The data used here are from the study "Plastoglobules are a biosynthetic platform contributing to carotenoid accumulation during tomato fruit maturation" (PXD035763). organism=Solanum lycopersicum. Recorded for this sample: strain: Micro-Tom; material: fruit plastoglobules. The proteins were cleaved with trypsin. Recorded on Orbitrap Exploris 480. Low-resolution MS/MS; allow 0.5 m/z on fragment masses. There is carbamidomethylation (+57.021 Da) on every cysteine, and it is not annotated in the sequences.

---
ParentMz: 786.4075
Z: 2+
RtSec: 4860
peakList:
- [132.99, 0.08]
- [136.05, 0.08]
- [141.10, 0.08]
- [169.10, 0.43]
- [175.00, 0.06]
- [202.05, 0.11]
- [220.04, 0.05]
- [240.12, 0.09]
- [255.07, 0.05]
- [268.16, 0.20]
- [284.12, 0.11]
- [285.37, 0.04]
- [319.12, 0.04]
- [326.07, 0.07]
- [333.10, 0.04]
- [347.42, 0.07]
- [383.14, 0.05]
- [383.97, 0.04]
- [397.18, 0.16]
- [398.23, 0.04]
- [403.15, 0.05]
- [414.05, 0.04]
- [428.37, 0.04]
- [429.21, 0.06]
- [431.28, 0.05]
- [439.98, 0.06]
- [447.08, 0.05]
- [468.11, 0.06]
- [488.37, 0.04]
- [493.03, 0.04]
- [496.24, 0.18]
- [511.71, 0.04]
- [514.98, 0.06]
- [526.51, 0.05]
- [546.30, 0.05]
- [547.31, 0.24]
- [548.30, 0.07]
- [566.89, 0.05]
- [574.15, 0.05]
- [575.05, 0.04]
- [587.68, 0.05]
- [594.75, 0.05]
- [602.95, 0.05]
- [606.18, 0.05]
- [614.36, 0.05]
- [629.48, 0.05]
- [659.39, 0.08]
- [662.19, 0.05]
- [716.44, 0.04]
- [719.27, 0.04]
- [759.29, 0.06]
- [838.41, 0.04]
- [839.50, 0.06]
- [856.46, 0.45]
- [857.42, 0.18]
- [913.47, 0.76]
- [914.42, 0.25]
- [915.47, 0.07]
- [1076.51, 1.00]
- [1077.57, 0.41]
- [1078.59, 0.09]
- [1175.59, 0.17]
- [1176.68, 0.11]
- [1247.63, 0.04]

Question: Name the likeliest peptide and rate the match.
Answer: LDPAVYGPPDSAITR, near certain

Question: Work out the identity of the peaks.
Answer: {"imm(Y)": 136.05, "y1": 175.00, "b3": 326.07, "b4": 397.18, "b4 M+1": 398.23, "b5": 496.24, "y5": 547.31, "y5 M+1": 548.30, "b6": 659.39, "y6": 662.19, "b7": 716.44, "y7": 759.29, "y8-H2O": 838.41, "y8-NH3": 839.50, "y8": 856.46, "y8 M+1": 857.42, "y9": 913.47, "y9 M+1": 914.42, "y10": 1076.51, "y10 M+1": 1077.57, "y11": 1175.59, "y11 M+1": 1176.68}

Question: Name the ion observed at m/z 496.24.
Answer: m/z 496.24 represents b5, namely the first 5 residues (LDPAV), charge 1+.

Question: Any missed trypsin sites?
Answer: None.

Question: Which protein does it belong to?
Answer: Lipoxygenase (LOC101263024, A0A3Q7GDK8), residues 441 to 455.